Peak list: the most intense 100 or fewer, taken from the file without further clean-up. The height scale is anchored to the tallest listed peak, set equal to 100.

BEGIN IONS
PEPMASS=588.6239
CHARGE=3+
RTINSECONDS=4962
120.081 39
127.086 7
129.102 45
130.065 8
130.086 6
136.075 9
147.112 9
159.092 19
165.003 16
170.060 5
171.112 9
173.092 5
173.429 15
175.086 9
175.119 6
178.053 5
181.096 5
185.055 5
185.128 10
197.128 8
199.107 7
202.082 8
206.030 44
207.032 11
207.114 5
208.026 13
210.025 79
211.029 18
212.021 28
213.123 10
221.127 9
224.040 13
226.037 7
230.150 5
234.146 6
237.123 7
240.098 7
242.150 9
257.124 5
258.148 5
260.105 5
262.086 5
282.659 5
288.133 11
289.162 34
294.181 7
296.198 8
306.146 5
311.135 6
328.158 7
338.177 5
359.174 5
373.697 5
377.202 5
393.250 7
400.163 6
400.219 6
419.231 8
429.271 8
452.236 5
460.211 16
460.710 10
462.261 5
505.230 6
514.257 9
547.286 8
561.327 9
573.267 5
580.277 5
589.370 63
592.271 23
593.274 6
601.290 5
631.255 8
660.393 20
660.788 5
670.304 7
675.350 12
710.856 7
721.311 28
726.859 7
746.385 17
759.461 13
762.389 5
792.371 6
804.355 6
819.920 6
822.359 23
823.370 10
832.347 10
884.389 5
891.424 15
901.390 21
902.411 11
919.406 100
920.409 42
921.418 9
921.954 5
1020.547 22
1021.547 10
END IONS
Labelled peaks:
| m/z | ion |
|---|---|
| 175.119 | y1 |
| 289.162 | y2 |
| 592.271 | y5 |
| 721.311 | y6 |
| 822.359 | y7 |
| 919.406 | y8 |
| 460.211 | y8²⁺ |
| 306.146 | b3 |
| 419.231 | b4 |
| 547.286 | b5 |
| 675.350 | b6 |
| 746.385 | b7 |
| 804.355 | y7-H2O |
| 288.133 | b3-H2O |
| 207.114 | a2 |
| 400.219 | int(SALQ) |
| 631.255 | int(PTESTD) |
| 120.081 | imm F |
| 460.710 | y8²⁺ isotope |
| 593.274 | y5 isotope |
| 823.370 | y7 isotope |
| 920.409 | y8 isotope |
| 921.418 | y8 2nd isotope |
Best match: FSALQQAVPTESTDNR, probability 99%
PTMs: none
Elemental formula: C74H118N22O28
Calculated mass: 1762.8486 Da
Explained intensity: 34%
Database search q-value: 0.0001
Protein match: Eukaryotic translation initiation factor 4 gamma 1 (EIF4G1, Q04637)
Protein's organism: Homo sapiens
Order not shown by the fragments: F1-A3, S12-D14

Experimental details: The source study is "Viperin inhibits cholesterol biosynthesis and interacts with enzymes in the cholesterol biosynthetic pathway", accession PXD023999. The material is from Homo sapiens. The study asks how the antiviral protein viperin affects cholesterol biosynthesis and which proteins it binds. FLAG-tagged viperin or empty vector was expressed in HEK293T cells, and anti-FLAG immunoprecipitates were analysed by label-free proteomics in triplicate to define the viperin interactome. Experimental condition: strain: HEK293T; material: cells; genotype: 3x-FLAG empty vector; treatment: anti-FLAG pull-down; extract: anti-FLAG immunoprecipitation. The proteins had been digested by trypsin. Instrument used: Orbitrap Fusion. Fragmentation used: HCD.